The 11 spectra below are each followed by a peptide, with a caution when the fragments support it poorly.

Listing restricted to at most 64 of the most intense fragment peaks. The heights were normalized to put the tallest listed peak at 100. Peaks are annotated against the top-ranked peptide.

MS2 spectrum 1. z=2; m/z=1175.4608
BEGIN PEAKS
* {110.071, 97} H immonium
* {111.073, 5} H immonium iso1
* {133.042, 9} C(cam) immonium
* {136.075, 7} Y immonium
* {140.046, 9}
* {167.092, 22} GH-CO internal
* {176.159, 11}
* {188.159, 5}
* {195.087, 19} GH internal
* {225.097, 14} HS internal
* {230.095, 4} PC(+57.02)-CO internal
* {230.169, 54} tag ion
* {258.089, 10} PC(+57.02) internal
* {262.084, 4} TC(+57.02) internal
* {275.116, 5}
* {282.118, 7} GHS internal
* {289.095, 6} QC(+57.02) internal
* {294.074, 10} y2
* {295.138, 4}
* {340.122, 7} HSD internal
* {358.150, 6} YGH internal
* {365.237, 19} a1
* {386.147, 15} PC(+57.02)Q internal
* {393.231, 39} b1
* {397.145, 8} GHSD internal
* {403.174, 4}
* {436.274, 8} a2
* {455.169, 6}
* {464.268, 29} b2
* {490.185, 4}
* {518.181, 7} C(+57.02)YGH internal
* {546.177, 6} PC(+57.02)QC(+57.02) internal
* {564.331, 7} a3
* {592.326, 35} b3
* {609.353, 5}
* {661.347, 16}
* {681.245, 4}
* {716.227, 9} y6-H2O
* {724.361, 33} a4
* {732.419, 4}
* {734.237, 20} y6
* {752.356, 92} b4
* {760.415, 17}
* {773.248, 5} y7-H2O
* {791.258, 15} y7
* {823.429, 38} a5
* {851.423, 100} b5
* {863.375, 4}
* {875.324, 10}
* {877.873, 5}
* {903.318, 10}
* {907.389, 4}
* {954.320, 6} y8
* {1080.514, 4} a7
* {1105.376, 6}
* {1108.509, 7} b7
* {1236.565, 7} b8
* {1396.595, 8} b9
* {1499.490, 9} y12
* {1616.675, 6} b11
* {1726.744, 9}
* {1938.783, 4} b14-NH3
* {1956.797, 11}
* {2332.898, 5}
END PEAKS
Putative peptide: (+229.16)-YAQC(+57.02)VPC(+57.02)QC(+57.02)YGHSDTC(+57.02)D (prob. 0.99)
Calculated mass: 2348.9122 Da; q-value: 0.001; Organism: Nematostella vectensis; Residues whose order the peaks leave open: P6-C7, H12-T15, C16-D17

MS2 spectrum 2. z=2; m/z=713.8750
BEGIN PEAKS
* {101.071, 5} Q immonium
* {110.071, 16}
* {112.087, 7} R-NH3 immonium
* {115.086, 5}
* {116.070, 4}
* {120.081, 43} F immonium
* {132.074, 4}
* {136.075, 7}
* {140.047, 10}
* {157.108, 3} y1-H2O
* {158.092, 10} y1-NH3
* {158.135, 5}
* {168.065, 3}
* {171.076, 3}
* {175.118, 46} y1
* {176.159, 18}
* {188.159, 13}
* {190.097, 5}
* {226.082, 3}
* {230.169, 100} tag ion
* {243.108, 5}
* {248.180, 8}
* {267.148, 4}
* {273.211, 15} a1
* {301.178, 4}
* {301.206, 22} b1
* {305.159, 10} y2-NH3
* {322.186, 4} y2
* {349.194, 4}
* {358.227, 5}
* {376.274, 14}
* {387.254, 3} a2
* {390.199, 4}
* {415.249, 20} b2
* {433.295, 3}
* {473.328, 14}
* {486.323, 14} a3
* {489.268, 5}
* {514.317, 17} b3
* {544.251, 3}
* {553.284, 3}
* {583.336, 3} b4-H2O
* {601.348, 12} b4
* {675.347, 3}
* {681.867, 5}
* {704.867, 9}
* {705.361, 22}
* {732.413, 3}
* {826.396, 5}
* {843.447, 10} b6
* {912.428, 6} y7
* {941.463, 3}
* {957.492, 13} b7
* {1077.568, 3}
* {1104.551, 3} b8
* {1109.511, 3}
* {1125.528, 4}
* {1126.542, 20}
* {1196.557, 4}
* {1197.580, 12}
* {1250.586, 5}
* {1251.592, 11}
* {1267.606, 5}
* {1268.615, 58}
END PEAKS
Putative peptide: (+229.16)-ANVSNQNFFR as its M+1 isotope (prob. 0.99)
Calculated mass: 1424.7364 Da; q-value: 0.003; Residues whose order the peaks leave open: N5-Q6

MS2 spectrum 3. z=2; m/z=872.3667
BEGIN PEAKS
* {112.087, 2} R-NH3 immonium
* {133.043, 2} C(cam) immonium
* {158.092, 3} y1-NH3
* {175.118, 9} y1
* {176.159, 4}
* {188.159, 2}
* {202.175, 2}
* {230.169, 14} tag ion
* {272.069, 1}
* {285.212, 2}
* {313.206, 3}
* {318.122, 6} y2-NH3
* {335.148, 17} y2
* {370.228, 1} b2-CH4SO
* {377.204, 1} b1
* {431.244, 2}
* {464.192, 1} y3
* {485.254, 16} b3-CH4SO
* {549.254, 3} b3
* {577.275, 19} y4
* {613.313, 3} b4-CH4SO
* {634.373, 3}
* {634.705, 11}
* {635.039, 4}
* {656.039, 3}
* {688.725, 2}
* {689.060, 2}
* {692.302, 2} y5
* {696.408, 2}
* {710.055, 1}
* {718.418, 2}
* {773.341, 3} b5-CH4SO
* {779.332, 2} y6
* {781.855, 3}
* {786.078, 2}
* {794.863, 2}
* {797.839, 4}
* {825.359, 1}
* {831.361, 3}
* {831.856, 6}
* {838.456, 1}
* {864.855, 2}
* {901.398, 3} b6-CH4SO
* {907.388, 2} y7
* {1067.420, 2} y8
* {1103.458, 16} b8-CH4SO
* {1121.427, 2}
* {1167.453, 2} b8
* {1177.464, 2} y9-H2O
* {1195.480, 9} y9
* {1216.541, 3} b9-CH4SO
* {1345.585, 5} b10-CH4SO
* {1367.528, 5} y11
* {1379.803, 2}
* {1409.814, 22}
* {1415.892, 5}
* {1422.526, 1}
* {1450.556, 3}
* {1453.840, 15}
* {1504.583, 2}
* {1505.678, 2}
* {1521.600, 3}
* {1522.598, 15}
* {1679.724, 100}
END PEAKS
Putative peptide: (+229.16)-M(+15.99)GDQC(+57.02)QSDIEC(+57.02)R (prob. 0.99)
Calculated mass: 1742.7225 Da; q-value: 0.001; Organism: Nematostella vectensis; Residues whose order the peaks leave open: G2-D3

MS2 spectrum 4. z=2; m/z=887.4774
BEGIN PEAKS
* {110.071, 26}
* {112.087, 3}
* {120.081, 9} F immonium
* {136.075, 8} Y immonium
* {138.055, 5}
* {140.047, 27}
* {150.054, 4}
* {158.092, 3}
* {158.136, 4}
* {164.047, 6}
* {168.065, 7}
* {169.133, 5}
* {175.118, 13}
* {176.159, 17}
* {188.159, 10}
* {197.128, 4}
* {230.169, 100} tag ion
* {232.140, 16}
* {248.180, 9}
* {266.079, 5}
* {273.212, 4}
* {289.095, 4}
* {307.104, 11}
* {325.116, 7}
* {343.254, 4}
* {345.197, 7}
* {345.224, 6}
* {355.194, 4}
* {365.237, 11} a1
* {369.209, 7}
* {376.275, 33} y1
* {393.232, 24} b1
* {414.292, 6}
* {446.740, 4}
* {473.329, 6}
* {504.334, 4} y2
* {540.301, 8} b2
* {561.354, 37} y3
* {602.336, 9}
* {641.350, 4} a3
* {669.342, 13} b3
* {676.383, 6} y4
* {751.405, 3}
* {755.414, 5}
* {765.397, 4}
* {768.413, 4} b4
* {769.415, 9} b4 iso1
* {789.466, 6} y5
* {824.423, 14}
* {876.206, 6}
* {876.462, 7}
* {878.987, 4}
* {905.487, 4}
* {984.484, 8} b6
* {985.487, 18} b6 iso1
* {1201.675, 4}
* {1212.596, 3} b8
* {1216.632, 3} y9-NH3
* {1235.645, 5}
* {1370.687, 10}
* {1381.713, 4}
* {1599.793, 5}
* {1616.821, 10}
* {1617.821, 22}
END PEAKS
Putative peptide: (+229.16)-YFEVTDIDGQK(+229.16) as its M+1 isotope (prob. 0.99)
Calculated mass: 1771.9398 Da; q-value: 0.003; Organism: Nematostella vectensis; Residues whose order the peaks leave open: T5-D6

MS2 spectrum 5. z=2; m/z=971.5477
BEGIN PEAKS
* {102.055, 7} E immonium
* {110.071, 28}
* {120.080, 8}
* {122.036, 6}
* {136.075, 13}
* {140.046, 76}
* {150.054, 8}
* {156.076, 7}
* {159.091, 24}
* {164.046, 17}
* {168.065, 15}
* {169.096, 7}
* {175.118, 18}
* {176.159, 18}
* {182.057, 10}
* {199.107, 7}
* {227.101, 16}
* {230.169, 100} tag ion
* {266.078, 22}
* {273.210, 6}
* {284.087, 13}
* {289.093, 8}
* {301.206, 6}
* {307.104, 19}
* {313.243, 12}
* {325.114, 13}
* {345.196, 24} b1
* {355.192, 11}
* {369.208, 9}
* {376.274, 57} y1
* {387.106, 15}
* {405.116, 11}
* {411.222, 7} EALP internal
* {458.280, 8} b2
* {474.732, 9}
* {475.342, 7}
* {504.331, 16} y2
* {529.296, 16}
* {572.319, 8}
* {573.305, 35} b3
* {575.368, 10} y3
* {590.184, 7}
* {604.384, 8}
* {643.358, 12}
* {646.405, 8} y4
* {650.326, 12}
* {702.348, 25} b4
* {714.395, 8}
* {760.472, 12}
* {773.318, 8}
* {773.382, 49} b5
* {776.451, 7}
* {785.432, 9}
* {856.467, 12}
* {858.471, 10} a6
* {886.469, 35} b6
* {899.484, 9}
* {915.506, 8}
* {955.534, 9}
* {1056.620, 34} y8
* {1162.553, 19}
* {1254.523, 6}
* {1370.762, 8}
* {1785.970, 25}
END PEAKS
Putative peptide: (+229.16)-DLDEALPALEAAQK(+229.16) (prob. 0.99)
Calculated mass: 1941.0825 Da; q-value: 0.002; Organism: Nematostella vectensis; Residues whose order the peaks leave open: P7-E10

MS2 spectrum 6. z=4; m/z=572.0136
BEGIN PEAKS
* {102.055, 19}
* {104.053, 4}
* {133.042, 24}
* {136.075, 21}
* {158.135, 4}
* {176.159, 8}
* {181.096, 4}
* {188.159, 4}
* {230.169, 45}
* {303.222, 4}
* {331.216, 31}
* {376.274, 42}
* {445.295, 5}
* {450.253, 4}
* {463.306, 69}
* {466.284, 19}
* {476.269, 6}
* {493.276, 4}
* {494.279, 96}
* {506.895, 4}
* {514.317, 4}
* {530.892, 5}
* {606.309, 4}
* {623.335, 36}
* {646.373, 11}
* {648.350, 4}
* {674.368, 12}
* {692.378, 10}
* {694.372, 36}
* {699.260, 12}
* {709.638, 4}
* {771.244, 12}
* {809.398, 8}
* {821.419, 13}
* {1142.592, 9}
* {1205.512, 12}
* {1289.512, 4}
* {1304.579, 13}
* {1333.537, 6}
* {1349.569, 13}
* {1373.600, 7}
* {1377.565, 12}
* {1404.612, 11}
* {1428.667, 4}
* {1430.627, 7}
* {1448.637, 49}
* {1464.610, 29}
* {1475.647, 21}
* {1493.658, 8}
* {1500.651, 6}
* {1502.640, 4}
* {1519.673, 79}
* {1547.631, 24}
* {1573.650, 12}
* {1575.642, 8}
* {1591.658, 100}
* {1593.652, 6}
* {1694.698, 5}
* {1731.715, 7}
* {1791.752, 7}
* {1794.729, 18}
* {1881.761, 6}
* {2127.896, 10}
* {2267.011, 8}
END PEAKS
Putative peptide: no confident match

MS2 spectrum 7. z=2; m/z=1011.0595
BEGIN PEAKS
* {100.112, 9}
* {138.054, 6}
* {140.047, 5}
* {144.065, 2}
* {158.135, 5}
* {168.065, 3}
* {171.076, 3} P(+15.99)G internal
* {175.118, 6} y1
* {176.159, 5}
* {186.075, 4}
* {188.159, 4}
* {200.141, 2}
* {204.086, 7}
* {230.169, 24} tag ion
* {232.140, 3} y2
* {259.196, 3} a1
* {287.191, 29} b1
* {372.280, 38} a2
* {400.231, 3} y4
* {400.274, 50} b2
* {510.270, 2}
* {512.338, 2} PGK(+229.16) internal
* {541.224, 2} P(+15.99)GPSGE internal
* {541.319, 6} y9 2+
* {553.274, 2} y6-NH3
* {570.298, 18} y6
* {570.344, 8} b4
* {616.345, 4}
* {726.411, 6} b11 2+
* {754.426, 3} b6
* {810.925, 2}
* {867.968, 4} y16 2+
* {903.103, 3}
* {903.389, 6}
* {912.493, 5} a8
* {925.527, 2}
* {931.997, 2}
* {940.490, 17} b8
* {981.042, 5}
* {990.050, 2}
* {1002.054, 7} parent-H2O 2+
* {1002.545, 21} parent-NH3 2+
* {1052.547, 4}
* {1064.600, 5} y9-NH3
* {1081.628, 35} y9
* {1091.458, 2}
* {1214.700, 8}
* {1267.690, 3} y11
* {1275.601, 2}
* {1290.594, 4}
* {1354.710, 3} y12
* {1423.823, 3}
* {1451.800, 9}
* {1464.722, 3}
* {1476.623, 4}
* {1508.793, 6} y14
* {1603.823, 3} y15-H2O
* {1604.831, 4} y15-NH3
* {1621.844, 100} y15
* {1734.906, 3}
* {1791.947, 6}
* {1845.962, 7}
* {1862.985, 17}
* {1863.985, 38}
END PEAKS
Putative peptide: (+229.16)-GLP(+15.99)GPSGEPGK(+229.16)P(+15.99)GPAGR (prob. 0.75) / something unlisted (prob. 0.25)

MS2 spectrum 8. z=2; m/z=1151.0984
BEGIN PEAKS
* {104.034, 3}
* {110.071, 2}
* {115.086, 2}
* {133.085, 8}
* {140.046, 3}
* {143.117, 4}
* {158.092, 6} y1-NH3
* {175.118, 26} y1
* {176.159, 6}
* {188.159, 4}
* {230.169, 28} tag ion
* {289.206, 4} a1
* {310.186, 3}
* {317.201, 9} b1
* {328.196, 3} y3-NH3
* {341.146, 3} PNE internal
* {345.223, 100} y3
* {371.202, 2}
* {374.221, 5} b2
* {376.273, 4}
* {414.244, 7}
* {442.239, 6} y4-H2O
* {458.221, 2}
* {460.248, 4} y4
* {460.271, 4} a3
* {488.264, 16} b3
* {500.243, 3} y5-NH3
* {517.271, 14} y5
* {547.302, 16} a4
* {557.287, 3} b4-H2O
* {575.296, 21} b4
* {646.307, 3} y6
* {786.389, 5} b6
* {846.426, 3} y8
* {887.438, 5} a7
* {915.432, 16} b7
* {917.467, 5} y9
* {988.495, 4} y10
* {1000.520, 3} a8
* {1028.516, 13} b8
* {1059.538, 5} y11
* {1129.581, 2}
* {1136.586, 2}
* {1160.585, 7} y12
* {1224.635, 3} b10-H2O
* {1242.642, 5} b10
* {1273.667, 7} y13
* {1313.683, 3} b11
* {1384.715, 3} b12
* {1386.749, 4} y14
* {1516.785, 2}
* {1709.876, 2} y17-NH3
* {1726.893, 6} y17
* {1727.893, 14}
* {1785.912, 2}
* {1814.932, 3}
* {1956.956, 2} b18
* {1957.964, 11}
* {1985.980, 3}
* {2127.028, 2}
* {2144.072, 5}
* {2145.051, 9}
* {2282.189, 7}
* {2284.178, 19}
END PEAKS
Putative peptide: (+229.16)-SGNSPNEILTAAASLEGN(+0.98)GIR (prob. 0.99)
Calculated mass: 2300.1811 Da; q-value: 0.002; Organism: Nematostella vectensis; Residues whose order the peaks leave open: P5-N6, S14-L15, G19-I20

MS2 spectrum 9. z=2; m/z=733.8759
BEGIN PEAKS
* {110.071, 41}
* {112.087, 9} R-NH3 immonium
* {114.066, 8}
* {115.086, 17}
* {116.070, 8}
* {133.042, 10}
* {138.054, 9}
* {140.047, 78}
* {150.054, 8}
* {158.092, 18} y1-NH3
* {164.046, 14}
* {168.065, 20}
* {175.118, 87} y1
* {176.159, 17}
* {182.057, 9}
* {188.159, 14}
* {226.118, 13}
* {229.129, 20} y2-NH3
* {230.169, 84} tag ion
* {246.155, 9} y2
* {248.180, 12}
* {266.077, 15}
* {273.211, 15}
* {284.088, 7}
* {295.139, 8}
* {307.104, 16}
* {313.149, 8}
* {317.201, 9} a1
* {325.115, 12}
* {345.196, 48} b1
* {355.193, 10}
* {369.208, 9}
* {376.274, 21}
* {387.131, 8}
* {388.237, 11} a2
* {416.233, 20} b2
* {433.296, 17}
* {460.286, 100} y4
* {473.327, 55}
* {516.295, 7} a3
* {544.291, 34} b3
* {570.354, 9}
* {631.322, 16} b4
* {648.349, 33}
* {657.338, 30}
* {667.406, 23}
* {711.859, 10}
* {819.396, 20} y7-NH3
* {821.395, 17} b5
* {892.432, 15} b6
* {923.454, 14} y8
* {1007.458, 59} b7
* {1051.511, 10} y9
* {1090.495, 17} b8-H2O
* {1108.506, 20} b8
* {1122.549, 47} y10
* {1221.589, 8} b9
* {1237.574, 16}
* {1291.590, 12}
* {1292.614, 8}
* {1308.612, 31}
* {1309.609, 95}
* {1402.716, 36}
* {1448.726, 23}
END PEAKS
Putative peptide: (+229.16)-DAQSW(+3.99)ADTLAR (prob. 0.90)
Calculated mass: 1465.7364 Da; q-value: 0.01; Residues whose order the peaks leave open: none

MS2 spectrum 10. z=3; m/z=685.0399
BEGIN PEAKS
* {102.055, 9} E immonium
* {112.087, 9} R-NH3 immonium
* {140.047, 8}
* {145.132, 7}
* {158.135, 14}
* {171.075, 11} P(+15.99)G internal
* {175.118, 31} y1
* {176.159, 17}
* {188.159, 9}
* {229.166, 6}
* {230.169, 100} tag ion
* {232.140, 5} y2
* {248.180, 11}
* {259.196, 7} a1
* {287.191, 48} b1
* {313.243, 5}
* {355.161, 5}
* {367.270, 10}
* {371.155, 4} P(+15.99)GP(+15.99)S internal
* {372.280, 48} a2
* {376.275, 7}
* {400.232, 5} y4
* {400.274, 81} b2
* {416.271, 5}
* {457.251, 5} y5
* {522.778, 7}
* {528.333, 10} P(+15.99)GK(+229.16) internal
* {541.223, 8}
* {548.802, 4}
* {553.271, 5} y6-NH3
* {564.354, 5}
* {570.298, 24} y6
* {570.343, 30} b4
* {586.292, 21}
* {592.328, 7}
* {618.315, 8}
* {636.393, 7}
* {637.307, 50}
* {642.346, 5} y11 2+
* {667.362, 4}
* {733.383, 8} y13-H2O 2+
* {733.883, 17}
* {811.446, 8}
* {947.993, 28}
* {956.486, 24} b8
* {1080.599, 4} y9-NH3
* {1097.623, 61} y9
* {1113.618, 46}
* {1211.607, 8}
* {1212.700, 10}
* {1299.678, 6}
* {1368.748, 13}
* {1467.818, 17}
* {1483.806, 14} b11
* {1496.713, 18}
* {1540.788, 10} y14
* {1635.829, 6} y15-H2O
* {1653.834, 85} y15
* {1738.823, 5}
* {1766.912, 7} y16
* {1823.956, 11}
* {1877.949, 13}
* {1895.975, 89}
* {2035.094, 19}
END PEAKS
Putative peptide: (+229.16)-GLP(+15.99)GP(+15.99)SGEP(+15.99)GK(+229.16)P(+15.99)GPAGR (prob. 0.75) / something unlisted (prob. 0.25)

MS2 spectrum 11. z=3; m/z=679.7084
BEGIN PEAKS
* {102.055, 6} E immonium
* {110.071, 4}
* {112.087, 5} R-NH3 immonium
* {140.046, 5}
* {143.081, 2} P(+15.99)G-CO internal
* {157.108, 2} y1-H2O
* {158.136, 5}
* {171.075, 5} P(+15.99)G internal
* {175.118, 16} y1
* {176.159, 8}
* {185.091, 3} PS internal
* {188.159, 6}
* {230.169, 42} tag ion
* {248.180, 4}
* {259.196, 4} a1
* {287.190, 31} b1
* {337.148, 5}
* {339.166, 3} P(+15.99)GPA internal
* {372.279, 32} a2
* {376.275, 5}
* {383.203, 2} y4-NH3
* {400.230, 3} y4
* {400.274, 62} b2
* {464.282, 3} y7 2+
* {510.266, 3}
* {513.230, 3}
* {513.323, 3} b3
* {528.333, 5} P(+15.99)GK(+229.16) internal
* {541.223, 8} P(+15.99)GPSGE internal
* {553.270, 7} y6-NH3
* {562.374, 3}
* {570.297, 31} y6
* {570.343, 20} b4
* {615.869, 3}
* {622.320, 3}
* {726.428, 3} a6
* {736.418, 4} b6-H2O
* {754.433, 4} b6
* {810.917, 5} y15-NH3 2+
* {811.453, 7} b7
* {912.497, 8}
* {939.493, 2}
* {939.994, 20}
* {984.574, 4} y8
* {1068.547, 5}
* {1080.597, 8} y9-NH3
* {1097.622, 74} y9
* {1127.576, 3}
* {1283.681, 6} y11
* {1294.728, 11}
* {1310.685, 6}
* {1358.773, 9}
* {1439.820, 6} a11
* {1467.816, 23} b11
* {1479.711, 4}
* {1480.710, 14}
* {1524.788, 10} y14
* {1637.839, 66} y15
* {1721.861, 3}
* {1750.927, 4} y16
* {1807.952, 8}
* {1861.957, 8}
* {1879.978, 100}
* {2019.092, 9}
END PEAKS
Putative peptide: (+229.16)-GLP(+15.99)GPSGEP(+15.99)GK(+229.16)P(+15.99)GPAGR (prob. 0.75) / something unlisted (prob. 0.25)

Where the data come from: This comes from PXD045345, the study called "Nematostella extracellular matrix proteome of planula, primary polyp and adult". Source species: Nematostella vectensis. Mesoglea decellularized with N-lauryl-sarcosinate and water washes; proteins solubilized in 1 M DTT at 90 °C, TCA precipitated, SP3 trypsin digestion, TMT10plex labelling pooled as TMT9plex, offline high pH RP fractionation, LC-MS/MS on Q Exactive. Cleavage enzyme: trypsin. The peptides were measured on Q Exactive.